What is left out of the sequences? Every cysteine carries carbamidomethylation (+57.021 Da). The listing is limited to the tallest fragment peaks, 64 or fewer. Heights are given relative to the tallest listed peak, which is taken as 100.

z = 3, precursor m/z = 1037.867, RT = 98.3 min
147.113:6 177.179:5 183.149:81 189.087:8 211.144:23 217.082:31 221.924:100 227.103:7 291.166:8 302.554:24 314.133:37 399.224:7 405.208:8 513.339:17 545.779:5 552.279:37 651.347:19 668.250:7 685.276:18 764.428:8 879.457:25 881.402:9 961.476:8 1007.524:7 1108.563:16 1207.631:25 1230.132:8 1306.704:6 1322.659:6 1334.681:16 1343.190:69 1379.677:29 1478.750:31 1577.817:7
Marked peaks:
y1: 147.113
y3: 291.166
y4: 405.208
y5: 552.279
y6: 651.347
y7: 764.428
y8: 879.457
y9: 1007.524
y11: 1207.631
y12: 1322.659
y13: 1379.677
y14: 1478.750
y15: 1577.817
y23++: 1230.132
y25++: 1343.190
b2: 217.082
b3: 314.133
y25-NH3++: 1334.681
b21-NH3++: 1108.563
a2: 189.087
PI-CO internal: 183.149
PI internal: 211.144
EP internal: 227.103
PETNNE internal: 685.276
Ranked matches: {"SEPIPETNNEPVKVVVGDSLQDIVFNSGK": "firm, 99%"}
Calculated monoisotopic mass: 3110.5772 Da
Explained intensity: 74%
Protein match: Protein disulfide-isomerase (KK1_003181, A0A151SQ13)
Protein's organism: Cajanus cajan
Measured neutral mass: 3110.579 Da

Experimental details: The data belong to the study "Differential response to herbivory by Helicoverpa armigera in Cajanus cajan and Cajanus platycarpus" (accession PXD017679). Sample: Cajanus cajan. Protease: trypsin. Run on Q Exactive HF.